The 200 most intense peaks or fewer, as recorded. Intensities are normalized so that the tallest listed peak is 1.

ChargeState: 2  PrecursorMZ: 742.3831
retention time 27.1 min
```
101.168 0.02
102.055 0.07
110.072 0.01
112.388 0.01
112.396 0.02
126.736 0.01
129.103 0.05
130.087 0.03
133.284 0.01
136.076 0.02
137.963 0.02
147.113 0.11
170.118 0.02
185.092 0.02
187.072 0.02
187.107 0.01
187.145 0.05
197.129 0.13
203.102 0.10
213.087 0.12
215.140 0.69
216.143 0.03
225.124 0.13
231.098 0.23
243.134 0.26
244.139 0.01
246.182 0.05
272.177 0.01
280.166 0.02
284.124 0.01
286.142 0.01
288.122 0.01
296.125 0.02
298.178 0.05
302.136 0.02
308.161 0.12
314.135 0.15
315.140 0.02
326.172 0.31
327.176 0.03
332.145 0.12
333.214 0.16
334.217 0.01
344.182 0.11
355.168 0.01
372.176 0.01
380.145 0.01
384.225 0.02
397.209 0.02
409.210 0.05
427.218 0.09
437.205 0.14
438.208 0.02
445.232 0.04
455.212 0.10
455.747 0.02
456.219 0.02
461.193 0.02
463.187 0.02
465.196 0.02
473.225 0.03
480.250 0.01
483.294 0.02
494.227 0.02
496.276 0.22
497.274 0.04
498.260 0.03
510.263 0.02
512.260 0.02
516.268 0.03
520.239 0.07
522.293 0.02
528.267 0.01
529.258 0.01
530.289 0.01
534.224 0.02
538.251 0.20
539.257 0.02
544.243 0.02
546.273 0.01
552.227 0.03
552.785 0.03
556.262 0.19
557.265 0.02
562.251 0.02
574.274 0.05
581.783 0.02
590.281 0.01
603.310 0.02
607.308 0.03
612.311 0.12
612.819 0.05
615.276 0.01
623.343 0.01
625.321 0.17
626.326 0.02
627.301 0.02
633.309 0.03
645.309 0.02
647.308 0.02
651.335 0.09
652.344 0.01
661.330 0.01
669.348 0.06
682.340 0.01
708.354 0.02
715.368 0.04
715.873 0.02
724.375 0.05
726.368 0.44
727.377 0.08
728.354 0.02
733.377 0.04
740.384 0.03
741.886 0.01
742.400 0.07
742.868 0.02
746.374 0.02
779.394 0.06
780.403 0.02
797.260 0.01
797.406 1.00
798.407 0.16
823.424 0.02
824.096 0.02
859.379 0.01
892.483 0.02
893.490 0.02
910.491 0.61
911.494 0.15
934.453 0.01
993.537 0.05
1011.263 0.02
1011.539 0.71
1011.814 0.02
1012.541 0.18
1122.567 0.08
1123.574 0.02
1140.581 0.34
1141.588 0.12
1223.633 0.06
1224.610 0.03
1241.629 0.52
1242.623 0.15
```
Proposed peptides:
#1 ELTETLATEYSVK (confident)
Precursor mass error: +4.2 ppm
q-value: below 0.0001
Protein: Small ribosomal subunit protein uS3 (rps3, Q6LXE7)
Protein positions: 63-75
Protein's organism: Methanococcus maripaludis
Stretches of unproven order: E1-L2
Annotation: 102.055 -> a1; 129.103 -> y1-H2O; 130.087 -> y1-NH3; 136.076 -> immonium Y; 147.113 -> y1; 187.107 -> internal-SV; 203.102 -> internal-TE-CO; 213.087 -> internal-TE-H2O; 215.140 -> a2; 216.143 -> a2 13C; 225.124 -> b2-H2O; 231.098 -> internal-TE; 243.134 -> b2; 244.139 -> b2 13C; 246.182 -> y2; 284.124 -> internal-ATE-H2O; 302.136 -> internal-ATE; 314.135 -> internal-TET-H2O; 315.140 -> internal-TET-H2O 13C; 326.172 -> b3-H2O; 327.176 -> b3-H2O 13C; 332.145 -> internal-TET; 333.214 -> y3; 334.217 -> y3 13C; 344.182 -> b3; 380.145 -> internal-EYS; 445.232 -> a4; 455.212 -> b4-H2O; 455.747 -> y8(2+); 456.219 -> b4-H2O 13C; 465.196 -> internal-ATEY; 473.225 -> b4; 496.276 -> y4; 556.262 -> b5-H2O; 557.265 -> b5-H2O 13C; 574.274 -> b5; 607.308 -> y5-H2O; 612.311 -> y11-H2O(2+); 612.819 -> y11-H2O(2+) 13C; 625.321 -> y5; 626.326 -> y5 13C; 669.348 -> b6-H2O; 708.354 -> y6-H2O; 726.368 -> y6; 727.377 -> y6 13C; 733.377 -> parent-H2O(2+); 740.384 -> b7-H2O; 779.394 -> y7-H2O; 780.403 -> y7-H2O 13C; 797.406 -> y7; 798.407 -> y7 13C; 892.483 -> y8-H2O; 893.490 -> y8-H2O 13C; 910.491 -> y8; 911.494 -> y8 13C; 1011.539 -> y9; 1012.541 -> y9 13C; 1122.567 -> y10-H2O; 1123.574 -> y10-H2O 13C; 1140.581 -> y10; 1141.588 -> y10 13C; 1224.610 -> y11-NH3; 1241.629 -> y11; 1242.623 -> y11 13C

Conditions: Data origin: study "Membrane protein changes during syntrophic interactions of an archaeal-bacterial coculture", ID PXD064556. Species in the dataset: Nitratidesulfovibrio vulgaris str. Hildenborough and Methanococcus maripaludis S2. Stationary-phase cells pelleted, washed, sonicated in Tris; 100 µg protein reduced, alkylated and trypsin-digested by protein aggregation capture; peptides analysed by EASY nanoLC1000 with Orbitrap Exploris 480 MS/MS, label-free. Conditions of this sample: treatment: monoculture; material: whole cells; medium: CCMA medium, anaerobic, 37 °C; time: stationary phase. The digesting enzyme was trypsin. Instrument: Orbitrap Exploris 480; fragmentation: HCD.